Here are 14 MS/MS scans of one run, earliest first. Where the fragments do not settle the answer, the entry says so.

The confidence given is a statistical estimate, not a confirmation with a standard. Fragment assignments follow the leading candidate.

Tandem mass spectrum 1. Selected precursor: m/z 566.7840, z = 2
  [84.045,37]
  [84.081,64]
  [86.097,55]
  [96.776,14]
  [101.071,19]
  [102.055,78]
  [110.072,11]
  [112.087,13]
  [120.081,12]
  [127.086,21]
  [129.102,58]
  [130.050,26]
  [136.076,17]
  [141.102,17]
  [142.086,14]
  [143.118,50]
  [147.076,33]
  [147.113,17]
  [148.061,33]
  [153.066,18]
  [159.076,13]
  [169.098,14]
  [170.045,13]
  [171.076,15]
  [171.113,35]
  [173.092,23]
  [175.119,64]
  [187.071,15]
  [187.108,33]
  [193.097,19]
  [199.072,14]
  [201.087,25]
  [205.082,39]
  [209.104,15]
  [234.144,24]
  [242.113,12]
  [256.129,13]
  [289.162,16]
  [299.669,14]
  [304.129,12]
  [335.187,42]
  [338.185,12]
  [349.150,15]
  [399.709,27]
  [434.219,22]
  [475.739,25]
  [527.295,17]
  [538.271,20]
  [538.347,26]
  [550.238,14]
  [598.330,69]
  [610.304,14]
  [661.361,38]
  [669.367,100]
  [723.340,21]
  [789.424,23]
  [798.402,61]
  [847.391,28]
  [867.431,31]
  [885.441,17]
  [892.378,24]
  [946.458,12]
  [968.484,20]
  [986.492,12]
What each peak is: 147.08 = y_2; 527.30 = b_4; 598.33 = b_5; 299.67 = b_5(2+); 669.37 = b_6; 335.19 = b_6(2+); 798.40 = b_7; 399.71 = b_7(2+); 885.44 = b_8; 986.49 = b_9; 867.43 = b_8-H2O; 434.22 = b_8-H2O(2+); 968.48 = b_9-H2O; 84.05 = Imm-E-H2O; 86.10 = Imm-L/I; 102.06 = Imm-E; 112.09 = Imm-R-NH3
Best hit: (+57.02)-RLAEAAESTAG [low, 40%]; alternatively RLAE(+57.02)AAESTAG [very low, 20%]
Neutral mass: 1131.553 Da

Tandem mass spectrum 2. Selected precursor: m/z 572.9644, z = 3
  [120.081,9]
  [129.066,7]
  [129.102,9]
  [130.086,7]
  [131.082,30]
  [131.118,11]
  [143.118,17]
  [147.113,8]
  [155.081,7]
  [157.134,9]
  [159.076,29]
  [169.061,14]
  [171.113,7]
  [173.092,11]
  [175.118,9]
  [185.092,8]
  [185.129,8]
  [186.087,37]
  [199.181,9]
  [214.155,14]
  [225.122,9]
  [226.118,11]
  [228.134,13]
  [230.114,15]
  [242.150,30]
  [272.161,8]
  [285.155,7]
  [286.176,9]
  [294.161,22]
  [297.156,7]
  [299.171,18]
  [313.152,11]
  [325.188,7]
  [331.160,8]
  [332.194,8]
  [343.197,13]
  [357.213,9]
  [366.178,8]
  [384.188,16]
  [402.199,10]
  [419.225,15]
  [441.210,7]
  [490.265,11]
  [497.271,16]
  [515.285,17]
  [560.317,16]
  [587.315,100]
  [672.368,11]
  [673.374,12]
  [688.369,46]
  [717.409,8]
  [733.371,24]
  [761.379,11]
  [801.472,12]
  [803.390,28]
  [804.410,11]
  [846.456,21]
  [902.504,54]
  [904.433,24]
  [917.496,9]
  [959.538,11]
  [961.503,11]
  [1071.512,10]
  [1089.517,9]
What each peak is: 147.11 = y_1; 332.19 = y_4; 419.23 = y_5; 490.27 = y_6; 587.32 = y_7; 294.16 = y_7(2+); 688.37 = y_8; 803.39 = y_9; 904.43 = y_10; 1089.52 = y_12; 159.08 = b_2; 230.11 = b_3; 331.16 = b_4; 402.20 = b_5; 515.29 = b_6; 129.10 = y_1-H2O; 130.09 = y_1-NH3; 285.16 = y_7-H2O(2+); 1071.51 = y_12-H2O; 313.15 = b_4-H2O; 384.19 = b_5-H2O; 497.27 = b_6-H2O; 131.08 = a_2; 129.07 = GA internal; 143.12 = IG-CO internal; 155.08 = AT-H2O internal; 157.13 = AL-CO internal; 171.11 = IG internal; 173.09 = AT internal; 185.13 = AL internal; 186.09 = GQ internal; 286.18 = TAL internal; 299.17 = IGQ internal; 357.21 = ATAL internal; 441.21 = PASGGA internal
Best hit: SAATALIGQTN(+0.98)TPASGGAK [high, 99%]
Neutral mass: 1715.871 Da

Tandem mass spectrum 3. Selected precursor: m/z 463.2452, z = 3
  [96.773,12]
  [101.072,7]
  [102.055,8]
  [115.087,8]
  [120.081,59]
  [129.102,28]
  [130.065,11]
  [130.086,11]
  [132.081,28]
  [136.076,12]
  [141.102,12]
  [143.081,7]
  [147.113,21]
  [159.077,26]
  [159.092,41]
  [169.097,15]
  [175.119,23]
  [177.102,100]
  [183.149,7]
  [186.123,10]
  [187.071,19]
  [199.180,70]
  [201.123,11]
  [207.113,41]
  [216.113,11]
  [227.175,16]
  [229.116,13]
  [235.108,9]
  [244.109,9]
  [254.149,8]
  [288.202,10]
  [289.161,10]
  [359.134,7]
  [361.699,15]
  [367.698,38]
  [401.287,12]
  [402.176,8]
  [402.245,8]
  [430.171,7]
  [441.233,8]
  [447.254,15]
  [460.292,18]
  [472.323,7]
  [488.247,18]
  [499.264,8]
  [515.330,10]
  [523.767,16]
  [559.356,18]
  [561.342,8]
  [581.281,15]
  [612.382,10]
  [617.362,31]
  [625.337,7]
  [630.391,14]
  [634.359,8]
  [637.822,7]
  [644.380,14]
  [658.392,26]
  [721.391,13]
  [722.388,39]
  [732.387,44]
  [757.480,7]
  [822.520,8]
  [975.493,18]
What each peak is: 147.11 = y_1; 447.25 = y_3; 617.36 = y_5; 732.39 = y_6; 975.49 = y_8; 488.25 = y_8(2+); 523.77 = y_9(2+); 581.28 = y_10(2+); 637.82 = y_11(2+); 227.18 = b_2; 129.10 = y_1-H2O; 130.09 = y_1-NH3; 199.18 = a_2; 359.13 = GWD internal; 430.17 = DAGW internal; 159.09 = Imm-W
Best hit: LLDAGWDGLK(+57.02)DK [low, 50%]; alternatively LLDAGWDGLKD(+57.02)K [very low, 25%]
Neutral mass: 1386.714 Da

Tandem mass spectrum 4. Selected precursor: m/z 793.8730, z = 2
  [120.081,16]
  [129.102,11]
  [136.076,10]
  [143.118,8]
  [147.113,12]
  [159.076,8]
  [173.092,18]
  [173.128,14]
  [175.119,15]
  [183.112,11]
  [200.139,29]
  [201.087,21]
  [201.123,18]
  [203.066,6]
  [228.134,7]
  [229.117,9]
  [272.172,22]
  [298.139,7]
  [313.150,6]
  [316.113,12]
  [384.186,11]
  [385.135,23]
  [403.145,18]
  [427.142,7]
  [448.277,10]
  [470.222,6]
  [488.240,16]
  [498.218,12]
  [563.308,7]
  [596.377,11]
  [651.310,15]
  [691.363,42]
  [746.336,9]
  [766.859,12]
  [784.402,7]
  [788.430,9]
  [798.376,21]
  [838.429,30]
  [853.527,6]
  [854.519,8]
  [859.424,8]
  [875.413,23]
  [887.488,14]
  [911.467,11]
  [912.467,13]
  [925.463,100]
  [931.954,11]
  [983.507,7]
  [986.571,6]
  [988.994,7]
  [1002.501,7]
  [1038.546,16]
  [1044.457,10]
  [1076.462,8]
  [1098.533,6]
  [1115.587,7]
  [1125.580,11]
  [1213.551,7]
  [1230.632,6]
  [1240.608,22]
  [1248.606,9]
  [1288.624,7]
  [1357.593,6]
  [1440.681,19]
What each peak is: 175.12 = y_1; 272.17 = y_2; 651.31 = y_5; 798.38 = y_6; 911.47 = y_7; 229.12 = b_2; 384.19 = y_3-NH3; 201.12 = a_2; 120.08 = Imm-F; 136.08 = Imm-Y; 912.47 = y_7 isotope
Best hit: LDGSDDALFYSEPR with an M+2 precursor [fairly high, 90%]
Neutral mass: 1585.731 Da (M+2 peak)

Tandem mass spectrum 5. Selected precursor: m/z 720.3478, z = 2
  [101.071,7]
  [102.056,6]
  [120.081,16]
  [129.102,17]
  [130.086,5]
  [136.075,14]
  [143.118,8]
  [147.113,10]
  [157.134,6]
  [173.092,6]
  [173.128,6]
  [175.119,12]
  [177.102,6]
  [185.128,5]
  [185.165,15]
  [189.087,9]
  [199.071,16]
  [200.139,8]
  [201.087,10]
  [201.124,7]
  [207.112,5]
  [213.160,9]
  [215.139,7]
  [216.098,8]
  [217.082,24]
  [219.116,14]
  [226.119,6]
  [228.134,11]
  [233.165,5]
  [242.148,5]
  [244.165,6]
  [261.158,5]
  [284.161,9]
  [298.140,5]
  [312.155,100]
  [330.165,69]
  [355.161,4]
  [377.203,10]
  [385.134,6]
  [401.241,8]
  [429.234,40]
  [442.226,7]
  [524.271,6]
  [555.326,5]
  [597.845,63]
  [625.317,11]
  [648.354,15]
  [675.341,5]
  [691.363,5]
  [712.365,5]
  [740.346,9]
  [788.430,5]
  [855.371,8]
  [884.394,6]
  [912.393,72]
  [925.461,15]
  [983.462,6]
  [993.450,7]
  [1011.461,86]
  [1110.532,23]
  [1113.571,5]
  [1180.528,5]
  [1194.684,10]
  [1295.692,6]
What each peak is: 147.11 = y_1; 377.20 = y_3; 524.27 = y_4; 625.32 = y_5; 740.35 = y_6; 855.37 = y_7; 912.39 = y_8; 1011.46 = y_9; 1110.53 = y_10; 217.08 = b_2; 330.17 = b_3; 429.23 = b_4; 129.10 = y_1-H2O; 130.09 = y_1-NH3; 993.45 = y_9-H2O; 199.07 = b_2-H2O; 312.16 = b_3-H2O; 189.09 = a_2; 401.24 = a_4; 185.17 = LV-CO internal; 213.16 = LV internal; 215.14 = TL internal; 120.08 = Imm-F
Best hit: DTLVVGDDTFTT(+27.99)K [low, 45%]; alternatively DTLVVGDDTFT(+27.99)TK [low, 45%]
Neutral mass: 1438.681 Da

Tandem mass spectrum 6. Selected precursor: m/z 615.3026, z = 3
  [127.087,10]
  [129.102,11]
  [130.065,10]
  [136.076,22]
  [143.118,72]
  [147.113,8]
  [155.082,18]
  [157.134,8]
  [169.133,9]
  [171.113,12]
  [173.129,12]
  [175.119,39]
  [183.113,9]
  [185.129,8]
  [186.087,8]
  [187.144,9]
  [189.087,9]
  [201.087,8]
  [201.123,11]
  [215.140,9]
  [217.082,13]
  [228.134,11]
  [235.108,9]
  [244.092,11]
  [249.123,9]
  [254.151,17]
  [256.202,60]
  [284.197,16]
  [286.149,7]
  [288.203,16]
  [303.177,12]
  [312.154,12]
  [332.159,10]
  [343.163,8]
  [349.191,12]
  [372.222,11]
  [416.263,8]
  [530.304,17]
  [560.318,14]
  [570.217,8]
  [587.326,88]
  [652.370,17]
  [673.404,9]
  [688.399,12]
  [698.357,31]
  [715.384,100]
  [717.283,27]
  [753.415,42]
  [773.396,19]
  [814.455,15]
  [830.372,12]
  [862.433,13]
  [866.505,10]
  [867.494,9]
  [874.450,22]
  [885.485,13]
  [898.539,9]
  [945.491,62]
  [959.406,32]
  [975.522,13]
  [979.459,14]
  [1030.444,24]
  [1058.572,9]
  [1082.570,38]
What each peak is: 175.12 = y_1; 303.18 = y_2; 416.26 = y_3; 530.30 = y_4; 587.33 = y_5; 715.38 = y_6; 814.46 = y_7; 885.49 = y_8; 717.28 = b_6; 830.37 = b_7; 959.41 = b_8; 1030.44 = b_9; 286.15 = y_2-NH3; 698.36 = y_6-NH3; 332.16 = a_3; 343.16 = NDL internal; 570.22 = PS(+27.99)QND internal
Best hit: FPS(+27.99)QNDLEAVQGNIQR [low, 45%]; alternatively (+27.99)-FPSQNDLEAVQGNIQR [very low, 20%]
Neutral mass: 1842.886 Da

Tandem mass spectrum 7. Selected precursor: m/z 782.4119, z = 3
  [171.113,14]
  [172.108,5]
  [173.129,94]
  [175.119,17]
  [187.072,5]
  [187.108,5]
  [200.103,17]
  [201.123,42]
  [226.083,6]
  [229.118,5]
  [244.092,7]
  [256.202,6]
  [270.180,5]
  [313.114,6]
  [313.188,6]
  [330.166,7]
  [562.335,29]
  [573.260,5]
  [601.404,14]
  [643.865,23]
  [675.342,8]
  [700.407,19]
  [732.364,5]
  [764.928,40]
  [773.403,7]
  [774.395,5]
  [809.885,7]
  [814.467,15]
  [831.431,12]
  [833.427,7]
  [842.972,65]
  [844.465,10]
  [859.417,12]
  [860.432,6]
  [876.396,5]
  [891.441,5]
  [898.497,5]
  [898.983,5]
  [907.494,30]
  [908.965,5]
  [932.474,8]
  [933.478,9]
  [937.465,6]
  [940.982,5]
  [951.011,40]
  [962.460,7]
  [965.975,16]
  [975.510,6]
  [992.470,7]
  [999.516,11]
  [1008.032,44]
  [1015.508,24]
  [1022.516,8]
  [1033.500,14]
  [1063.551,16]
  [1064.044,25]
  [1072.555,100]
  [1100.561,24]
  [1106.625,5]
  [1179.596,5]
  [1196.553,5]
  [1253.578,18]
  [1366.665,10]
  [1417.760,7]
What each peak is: 175.12 = y_1; 601.40 = y_5; 562.34 = y_10(2+); 643.87 = y_11(2+); 700.41 = y_12(2+); 764.93 = y_13(2+); 814.47 = y_14(2+); 842.97 = y_15(2+); 907.49 = y_16(2+); 951.01 = y_17(2+); 1008.03 = y_18(2+); 1072.56 = y_19(2+); 201.12 = b_2; 330.17 = b_3; 1106.63 = y_10-NH3; 898.50 = y_16-H2O(2+); 898.98 = y_16-NH3(2+); 999.52 = y_18-NH3(2+); 1063.55 = y_19-H2O(2+); 1064.04 = y_19-NH3(2+); 173.13 = a_2; 187.07 = EG internal; 226.08 = EN-H2O internal; 229.12 = VE internal; 244.09 = EN internal
Best hit: TVENSEGVEIYPGRPDLVTLR with an M+1 precursor [high, 99%]
Neutral mass: 2344.214 Da (M+1 peak)

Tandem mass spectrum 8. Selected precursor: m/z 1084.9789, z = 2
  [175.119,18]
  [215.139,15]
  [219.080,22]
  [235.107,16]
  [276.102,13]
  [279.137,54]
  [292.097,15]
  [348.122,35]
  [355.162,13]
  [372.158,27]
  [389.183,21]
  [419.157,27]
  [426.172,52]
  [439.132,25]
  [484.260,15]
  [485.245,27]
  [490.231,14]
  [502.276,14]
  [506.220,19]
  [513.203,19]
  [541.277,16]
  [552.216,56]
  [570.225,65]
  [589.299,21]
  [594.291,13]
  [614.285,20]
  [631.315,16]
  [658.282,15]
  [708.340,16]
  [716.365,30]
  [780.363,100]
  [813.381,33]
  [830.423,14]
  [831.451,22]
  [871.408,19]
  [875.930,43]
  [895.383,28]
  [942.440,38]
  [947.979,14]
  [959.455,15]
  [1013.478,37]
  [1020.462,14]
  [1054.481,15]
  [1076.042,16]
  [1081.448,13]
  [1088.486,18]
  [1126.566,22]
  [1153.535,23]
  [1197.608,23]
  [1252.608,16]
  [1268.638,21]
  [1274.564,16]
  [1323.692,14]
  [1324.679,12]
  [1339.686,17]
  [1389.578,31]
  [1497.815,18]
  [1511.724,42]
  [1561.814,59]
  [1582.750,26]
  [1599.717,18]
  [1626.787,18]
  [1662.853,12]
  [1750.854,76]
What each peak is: 426.17 = y_3; 513.20 = y_4; 570.23 = y_5; 780.36 = y_7; 895.38 = y_8; 1081.45 = y_10; 276.10 = b_2; 389.18 = b_3; 502.28 = b_4; 631.32 = b_5; 830.42 = b_7; 959.46 = b_8; 1088.49 = b_9; 1274.56 = b_11; 1389.58 = b_12; 1599.72 = b_14; 552.22 = y_5-H2O; 372.16 = b_3-NH3; 484.26 = b_4-H2O; 485.25 = b_4-NH3; 614.29 = b_5-NH3; 813.38 = b_7-NH3; 942.44 = b_8-NH3; 439.13 = GSM(+31.99)M internal
Best hit: QM(+15.99)LLEQAEEGEDPIGSM(+31.99)MI [low, 50%]; alternatively QM(+15.99)LLEQAEEGEDPIGSMM(+31.99)I [low, 40%]
Neutral mass: 2167.943 Da

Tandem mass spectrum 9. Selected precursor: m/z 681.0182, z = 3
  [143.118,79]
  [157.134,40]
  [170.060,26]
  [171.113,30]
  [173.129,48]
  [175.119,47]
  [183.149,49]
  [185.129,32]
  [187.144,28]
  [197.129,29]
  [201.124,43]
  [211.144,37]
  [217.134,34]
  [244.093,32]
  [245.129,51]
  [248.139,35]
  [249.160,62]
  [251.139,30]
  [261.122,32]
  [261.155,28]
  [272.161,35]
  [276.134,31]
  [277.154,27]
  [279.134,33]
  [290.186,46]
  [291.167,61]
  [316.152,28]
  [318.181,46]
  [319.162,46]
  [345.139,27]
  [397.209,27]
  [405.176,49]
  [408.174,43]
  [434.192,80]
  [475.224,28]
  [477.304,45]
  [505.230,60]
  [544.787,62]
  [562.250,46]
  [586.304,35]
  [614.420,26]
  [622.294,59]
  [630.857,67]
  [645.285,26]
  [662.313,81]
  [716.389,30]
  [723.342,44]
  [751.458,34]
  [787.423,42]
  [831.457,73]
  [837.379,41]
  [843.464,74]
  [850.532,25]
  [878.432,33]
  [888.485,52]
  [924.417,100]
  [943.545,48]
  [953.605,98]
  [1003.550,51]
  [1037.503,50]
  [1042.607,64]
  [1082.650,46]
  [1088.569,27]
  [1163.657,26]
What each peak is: 175.12 = y_1; 475.22 = y_4; 622.29 = y_5; 723.34 = y_6; 837.38 = y_7; 924.42 = y_8; 1037.50 = y_9; 277.15 = b_2; 1003.55 = b_10; 249.16 = a_2
Best hit: LYSAIASSPILSNTFNEGR with an M+1 precursor [fairly high, 90%]
Neutral mass: 2040.033 Da (M+1 peak)

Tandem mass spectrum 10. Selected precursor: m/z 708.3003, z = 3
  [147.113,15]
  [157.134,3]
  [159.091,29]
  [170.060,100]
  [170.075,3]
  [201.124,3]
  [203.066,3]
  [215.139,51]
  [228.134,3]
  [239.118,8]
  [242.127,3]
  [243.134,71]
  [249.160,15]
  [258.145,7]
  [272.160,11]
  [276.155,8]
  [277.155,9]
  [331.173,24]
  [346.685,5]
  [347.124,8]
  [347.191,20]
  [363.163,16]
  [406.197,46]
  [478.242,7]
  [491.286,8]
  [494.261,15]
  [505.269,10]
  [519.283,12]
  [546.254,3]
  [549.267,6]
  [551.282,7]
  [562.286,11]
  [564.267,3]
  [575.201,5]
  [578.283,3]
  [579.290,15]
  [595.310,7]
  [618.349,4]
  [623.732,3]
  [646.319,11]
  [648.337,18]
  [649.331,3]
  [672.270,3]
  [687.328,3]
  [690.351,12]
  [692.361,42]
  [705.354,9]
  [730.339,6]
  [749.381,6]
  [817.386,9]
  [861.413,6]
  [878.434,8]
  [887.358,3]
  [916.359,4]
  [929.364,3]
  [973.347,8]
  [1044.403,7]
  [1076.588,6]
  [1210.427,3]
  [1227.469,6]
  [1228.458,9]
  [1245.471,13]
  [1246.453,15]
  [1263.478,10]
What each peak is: 147.11 = y_1; 276.16 = y_2; 347.19 = y_3; 494.26 = y_4; 595.31 = y_5; 692.36 = y_6; 346.69 = y_6(2+); 878.43 = y_7; 243.13 = b_2; 406.20 = b_3; 519.28 = b_4; 618.35 = b_5; 258.15 = y_2-H2O; 239.12 = y_4-NH3(2+); 578.28 = y_5-NH3; 861.41 = y_7-NH3; 215.14 = a_2; 491.29 = a_4; 203.07 = SD internal; 249.16 = YI-CO internal; 277.16 = YI internal; 505.27 = EYIV internal; 546.25 = PTFAE internal; 159.09 = Imm-W
Best hit: IEYIVEDGASDWPTFAEK with an iron(III) ion in place of three protons (+52.911 Da); the site is not settled [fairly high, 90%]
Neutral mass: 2121.879 Da

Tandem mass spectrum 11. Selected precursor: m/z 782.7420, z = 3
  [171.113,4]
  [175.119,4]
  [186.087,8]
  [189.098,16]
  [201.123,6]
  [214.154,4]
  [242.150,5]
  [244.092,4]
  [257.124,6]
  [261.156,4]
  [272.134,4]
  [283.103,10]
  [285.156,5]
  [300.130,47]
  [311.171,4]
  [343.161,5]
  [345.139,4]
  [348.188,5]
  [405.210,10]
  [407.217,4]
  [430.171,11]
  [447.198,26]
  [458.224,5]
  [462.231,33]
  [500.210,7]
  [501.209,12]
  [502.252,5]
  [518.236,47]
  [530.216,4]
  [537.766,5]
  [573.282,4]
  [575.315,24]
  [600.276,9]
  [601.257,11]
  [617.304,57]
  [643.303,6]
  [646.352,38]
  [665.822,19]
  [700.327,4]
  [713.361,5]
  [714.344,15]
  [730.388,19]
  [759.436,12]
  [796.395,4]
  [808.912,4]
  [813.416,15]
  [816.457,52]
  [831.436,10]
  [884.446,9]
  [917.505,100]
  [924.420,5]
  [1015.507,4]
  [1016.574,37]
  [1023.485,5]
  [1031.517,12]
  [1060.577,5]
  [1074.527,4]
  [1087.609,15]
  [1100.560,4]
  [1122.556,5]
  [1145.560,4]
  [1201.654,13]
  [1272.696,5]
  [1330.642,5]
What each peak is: 261.16 = y_2; 348.19 = y_3; 405.21 = y_4; 462.23 = y_5; 575.32 = y_6; 646.35 = y_7; 759.44 = y_8; 816.46 = y_9; 917.51 = y_10; 1016.57 = y_11; 1087.61 = y_12; 1201.65 = y_13; 1272.70 = y_14; 1074.53 = b_10; 1145.56 = b_11; 1330.64 = b_13; 171.11 = AV internal; 186.09 = AN internal; 201.12 = VT internal; 242.15 = GIA internal; 244.09 = T(+27.99)N internal; 257.12 = ANA internal; 285.16 = NAV internal
Best hit: NQFAVLT(+27.99)NGTANAVTGIALGGSNK [very low, 35%]; alternatively NQFAVLTNGT(+27.99)ANAVTGIALGGSNK [very low, 35%]; alternatively (+27.99)-NQFAVLTNGTANAVTGIALGGSNK [very low, 10%]
Neutral mass: 2345.204 Da

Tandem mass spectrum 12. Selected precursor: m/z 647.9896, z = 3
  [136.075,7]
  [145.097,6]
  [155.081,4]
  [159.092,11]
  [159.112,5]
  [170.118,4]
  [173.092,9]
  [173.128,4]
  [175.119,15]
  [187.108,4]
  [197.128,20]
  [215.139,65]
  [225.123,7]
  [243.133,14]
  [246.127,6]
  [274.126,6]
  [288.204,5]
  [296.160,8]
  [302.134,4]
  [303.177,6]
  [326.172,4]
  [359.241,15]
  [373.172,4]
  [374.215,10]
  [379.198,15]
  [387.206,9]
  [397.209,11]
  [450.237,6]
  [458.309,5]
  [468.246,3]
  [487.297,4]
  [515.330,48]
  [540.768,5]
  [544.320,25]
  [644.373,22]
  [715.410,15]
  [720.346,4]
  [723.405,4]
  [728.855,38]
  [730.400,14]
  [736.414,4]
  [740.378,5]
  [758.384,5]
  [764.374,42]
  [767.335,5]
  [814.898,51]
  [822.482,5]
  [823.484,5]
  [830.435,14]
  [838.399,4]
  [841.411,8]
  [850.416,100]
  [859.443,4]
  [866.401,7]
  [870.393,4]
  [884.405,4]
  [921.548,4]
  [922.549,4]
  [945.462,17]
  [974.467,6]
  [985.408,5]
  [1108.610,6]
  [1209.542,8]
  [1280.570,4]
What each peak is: 175.12 = y_1; 288.20 = y_2; 359.24 = y_3; 458.31 = y_4; 515.33 = y_5; 644.37 = y_6; 715.41 = y_7; 830.44 = y_8; 540.77 = y_10(2+); 728.86 = y_13(2+); 764.37 = y_14(2+); 814.90 = y_15(2+); 850.42 = y_16(2+); 243.13 = b_2; 720.35 = y_13-NH3(2+); 841.41 = y_16-H2O(2+); 225.12 = b_2-H2O; 296.16 = b_3-H2O; 397.21 = b_4-H2O; 468.25 = b_5-H2O; 1209.54 = b_11-H2O; 1280.57 = b_12-H2O; 215.14 = a_2; 145.10 = AT-CO internal; 155.08 = AT-H2O internal; 173.09 = AT internal; 136.08 = Imm-Y
Best hit: EIATAYNVLDDAEGVALR + a sodium ion in place of a proton (+21.982 Da) (site open) [fairly high, 90%]
Neutral mass: 1940.947 Da

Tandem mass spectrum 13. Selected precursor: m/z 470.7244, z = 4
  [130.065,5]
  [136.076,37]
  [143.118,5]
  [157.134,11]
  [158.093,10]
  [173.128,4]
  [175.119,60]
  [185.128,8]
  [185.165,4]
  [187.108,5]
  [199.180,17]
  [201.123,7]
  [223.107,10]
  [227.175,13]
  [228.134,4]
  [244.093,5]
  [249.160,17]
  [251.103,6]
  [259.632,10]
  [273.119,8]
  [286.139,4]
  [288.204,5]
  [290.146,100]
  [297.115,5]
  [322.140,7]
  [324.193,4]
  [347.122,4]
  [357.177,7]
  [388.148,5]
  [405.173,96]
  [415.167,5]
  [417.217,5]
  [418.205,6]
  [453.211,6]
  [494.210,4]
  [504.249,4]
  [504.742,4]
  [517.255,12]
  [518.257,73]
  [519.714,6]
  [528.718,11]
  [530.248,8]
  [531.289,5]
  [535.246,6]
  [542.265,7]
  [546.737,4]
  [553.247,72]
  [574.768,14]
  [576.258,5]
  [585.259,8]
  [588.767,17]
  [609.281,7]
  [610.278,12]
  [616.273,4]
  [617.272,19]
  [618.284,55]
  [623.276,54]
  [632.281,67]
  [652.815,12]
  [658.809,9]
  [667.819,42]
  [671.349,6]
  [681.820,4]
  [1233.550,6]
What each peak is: 175.12 = y_1; 290.15 = y_2; 405.17 = y_3; 518.26 = y_4; 259.63 = y_4(2+); 528.72 = y_10(2+); 585.26 = y_11(2+); 158.09 = y_1-NH3; 273.12 = y_2-NH3; 388.15 = y_3-NH3; 519.71 = y_10-H2O(2+); 576.26 = y_11-H2O(2+); 249.16 = a_2; 157.13 = AL-CO internal; 173.13 = IS-CO internal; 185.13 = AL internal; 187.11 = SV internal; 199.18 = LL-CO internal; 201.12 = IS internal; 223.11 = SY-CO internal; 227.18 = LL internal; 251.10 = SY internal; 322.14 = SYA internal; 136.08 = Imm-Y
Best hit: YISYALLAGDASVLDDR with a calcium ion in place of two protons (+37.947 Da) (unlocalised) [low, 40%]
Neutral mass: 1878.868 Da

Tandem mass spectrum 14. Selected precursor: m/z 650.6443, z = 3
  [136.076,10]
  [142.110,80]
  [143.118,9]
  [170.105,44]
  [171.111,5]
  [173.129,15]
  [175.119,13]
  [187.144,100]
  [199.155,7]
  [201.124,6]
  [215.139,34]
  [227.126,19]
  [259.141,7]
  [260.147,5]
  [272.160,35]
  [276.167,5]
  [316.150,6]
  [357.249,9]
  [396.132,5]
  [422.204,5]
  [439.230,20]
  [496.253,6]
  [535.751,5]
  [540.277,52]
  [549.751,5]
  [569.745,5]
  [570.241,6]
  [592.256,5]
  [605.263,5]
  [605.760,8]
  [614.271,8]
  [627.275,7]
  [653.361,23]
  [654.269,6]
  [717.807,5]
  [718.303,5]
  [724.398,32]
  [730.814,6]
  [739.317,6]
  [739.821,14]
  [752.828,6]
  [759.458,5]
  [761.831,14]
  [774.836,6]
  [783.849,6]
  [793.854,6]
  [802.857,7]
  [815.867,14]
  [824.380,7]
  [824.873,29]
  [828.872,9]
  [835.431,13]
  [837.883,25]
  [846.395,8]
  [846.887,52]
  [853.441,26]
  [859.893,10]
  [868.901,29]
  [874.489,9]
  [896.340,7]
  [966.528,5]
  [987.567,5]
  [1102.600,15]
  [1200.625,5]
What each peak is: nothing assigned
Best hit: no reliable match
Neutral mass: 1948.911 Da

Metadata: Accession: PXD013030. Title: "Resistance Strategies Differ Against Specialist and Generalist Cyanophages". The sample: organism: Synechococcus; treatment: cyanophage infection. Protease for the digest: trypsin. Note that the data were acquired on Q Exactive with HCD fragmentation.